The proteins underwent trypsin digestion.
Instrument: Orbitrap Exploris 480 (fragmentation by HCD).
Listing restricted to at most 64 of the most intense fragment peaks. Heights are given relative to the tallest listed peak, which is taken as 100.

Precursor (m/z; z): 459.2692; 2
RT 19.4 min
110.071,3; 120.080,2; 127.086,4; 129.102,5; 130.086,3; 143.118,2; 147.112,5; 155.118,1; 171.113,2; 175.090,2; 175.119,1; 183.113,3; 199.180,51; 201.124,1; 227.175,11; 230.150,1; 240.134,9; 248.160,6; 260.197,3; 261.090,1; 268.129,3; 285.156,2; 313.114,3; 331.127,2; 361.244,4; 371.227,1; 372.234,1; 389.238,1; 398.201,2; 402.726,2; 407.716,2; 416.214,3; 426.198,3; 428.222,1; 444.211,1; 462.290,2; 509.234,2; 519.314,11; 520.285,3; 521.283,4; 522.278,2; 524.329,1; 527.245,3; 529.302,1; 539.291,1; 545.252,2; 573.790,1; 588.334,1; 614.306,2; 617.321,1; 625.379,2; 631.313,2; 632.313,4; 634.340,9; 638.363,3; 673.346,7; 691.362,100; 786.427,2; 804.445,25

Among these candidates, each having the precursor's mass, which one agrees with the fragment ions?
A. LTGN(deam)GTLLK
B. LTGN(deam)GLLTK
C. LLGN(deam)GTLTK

C; LLGN(deam)GTLTK.

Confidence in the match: very high
Ions assigned:
| m/z | ion |
|---|---|
| 129.102 | y1-H2O |
| 130.086 | y1-NH3 |
| 143.118 | internal LG-CO |
| 147.112 | y1 |
| 171.113 | internal LG |
| 199.180 | a2 |
| 227.175 | b2 |
| 230.150 | y2-H2O |
| 248.160 | y2 |
| 331.127 | internal GN(deam)GT |
| 361.244 | y3 |
| 402.726 | y8 2+ |
| 462.290 | y4 |
| 519.314 | y5 |
| 634.340 | y6 |
| 673.346 | y7-H2O |
| 691.362 | y7 |
| 786.427 | y8-H2O |
| 804.445 | y8 |